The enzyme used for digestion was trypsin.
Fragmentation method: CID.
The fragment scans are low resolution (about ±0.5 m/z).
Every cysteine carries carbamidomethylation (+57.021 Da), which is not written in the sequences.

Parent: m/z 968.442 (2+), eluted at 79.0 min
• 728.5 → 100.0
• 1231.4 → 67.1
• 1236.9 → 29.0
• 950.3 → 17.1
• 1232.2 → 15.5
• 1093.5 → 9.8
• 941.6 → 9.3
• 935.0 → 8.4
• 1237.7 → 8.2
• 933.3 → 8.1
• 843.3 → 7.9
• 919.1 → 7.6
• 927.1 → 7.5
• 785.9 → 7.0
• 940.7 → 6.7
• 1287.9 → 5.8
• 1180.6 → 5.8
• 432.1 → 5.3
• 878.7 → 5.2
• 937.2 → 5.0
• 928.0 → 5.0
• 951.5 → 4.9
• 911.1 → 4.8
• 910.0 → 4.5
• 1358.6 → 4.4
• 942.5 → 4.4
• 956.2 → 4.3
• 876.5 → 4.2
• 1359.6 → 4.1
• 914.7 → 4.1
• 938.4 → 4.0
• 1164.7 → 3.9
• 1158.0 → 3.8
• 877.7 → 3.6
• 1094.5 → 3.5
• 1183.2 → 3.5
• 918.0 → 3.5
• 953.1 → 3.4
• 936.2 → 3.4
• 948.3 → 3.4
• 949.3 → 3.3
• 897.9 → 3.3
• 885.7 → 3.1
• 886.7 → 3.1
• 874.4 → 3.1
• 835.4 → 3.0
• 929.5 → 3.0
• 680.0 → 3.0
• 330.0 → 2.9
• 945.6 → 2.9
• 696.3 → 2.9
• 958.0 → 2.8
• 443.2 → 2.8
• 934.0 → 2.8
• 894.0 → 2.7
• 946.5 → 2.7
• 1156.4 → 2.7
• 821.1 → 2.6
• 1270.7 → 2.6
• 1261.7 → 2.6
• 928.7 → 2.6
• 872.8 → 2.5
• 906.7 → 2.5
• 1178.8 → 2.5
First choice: DYSDPPPAPLFDM[Oxidation]GELR - 99%
Mods: oxidation on M13; Molecular formula: C86H126N20O29S; Calculated monoisotopic mass: 1934.8720 Da; Observed mass: 1934.869 Da
Annotation: 1093.5: y9; 1164.7: y10; 1261.7: y11; 1358.6: y12; 728.5: y13²⁺; 843.3: b8; 1094.5: y9+i; 1359.6: y12+i